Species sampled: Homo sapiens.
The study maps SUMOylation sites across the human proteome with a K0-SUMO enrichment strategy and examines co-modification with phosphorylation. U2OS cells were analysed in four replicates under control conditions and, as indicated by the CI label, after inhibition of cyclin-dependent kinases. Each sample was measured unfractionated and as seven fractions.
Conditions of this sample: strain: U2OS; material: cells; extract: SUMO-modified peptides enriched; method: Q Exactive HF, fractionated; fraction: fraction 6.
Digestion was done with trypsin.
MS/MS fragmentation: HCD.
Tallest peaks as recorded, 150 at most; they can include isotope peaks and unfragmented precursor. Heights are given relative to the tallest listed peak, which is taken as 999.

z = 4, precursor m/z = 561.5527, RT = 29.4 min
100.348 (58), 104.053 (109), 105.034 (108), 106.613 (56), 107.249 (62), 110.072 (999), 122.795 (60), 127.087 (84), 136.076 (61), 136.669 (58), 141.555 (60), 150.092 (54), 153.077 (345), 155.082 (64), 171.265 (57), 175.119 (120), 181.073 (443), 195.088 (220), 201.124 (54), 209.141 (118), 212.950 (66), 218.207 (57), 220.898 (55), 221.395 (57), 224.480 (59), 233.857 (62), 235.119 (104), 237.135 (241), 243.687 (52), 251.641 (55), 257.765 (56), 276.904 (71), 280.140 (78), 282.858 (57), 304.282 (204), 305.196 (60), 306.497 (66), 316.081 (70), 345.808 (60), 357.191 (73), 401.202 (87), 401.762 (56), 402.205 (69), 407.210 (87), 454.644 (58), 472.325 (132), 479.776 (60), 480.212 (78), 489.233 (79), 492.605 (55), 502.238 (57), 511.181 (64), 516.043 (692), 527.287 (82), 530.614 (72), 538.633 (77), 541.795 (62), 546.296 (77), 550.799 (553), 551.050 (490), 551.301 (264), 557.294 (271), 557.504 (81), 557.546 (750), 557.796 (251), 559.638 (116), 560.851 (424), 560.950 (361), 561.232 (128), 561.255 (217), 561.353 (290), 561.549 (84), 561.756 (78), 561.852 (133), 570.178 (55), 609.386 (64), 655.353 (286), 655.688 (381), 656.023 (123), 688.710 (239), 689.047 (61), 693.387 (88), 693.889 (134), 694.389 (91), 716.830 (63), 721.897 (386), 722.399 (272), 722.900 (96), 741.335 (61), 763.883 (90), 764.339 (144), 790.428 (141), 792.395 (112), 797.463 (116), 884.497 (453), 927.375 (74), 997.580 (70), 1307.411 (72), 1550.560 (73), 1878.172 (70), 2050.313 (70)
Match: (+43.01)-HVSLSPHGPGPHLSTSHLALR [almost certain]
Mods: carbamylation on the N-terminus
Monoisotopic mass: 2242.1719 Da
Share of listed intensity explained: 37%
Bonds covered: 12 of 20
Protein's organism: Homo sapiens
Measured neutral mass: 2242.182 Da
Residues whose order the peaks leave open: S3-S5, P9-H12, T15-S16, L18-L20
Peak annotations:
- imm(H), 110.07
- y8, 884.50
- b1, 181.07
- y14++, 721.90
- y19+++ isotope, 655.69
- a1, 153.08
- y19+++, 655.35
- y14++ isotope, 722.40
- parent-NH3++++, 557.29
- y15++, 790.43
- y13++ isotope, 693.89
- y4, 472.33
- y19+++ 2nd isotope, 656.02
- y1, 175.12
- y7, 797.46
- y16+++, 559.64
- y14++ 2nd isotope, 722.90
- y13++ 2nd isotope, 694.39
- y13++, 693.39
- b7++, 401.20
- parent++++, 561.55
- y15+++, 527.29
- b2, 280.14
- y9, 997.58
- y5, 609.39
- y5++, 305.20